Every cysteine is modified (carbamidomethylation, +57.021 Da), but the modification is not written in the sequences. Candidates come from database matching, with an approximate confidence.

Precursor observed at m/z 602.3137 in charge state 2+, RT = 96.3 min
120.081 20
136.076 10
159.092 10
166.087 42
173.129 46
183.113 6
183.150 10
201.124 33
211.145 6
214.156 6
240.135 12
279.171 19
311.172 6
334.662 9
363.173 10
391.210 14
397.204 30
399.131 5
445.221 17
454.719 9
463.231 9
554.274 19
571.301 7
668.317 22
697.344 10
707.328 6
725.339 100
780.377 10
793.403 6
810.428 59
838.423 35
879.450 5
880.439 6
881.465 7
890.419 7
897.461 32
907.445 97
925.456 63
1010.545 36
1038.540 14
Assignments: 166.087 is y1 +F | 279.171 is y2 +L | 391.210 is b3 +RAY | 554.274 is b4 +Y | 668.317 is b5 +N | 334.662 is b5^2 | 725.339 is b6 +G | 363.173 is b6^2 | 838.423 is b7 +I | 925.456 is b8 +S | 463.231 is b8^2 | 1038.540 is b9 +L | 707.328 is b6-H2O | 907.445 is b8-H2O | 454.719 is b8-NH3^2 | 697.344 is a6 | 810.428 is a7 | 897.461 is a8 | 1010.545 is a9 | 173.129 is int. IS-CO | 183.113 is int. IS-H2O | 201.124 is int. IS | 120.081 is imm F | 136.076 is imm Y
Putative IDs:
1) RAYYNGISLF (prob. 0.99)
PTMs: none | Formula: C57H82N14O15 | Calculated mass: 1202.6084 Da | Intensity explained: 83% | Bond coverage: 7 of 9 | Protein: Biglycan (BGN, P21810) | Protein positions: 329-338 | Organism: Homo sapiens | Neutral mass: 1202.613 Da | Specificity: one end was not made by the enzyme

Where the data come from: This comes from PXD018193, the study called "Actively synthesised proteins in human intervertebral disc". This sample is of Homo sapiens origin. The sample: material: annulus fibrosus; clinical group: adolescent idiopathic scoliosis (young, non-degenerated); treatment: ex vivo explant culture with heavy arginine and lysine in hypoxia (1% oxygen); time: 7 days; medium: arginine- and lysine-free alpha-MEM with 10% dialysed FBS, Arg6 and Lys4. Digested with trypsin. Spectra were recorded on Orbitrap Fusion Lumos using HCD fragmentation.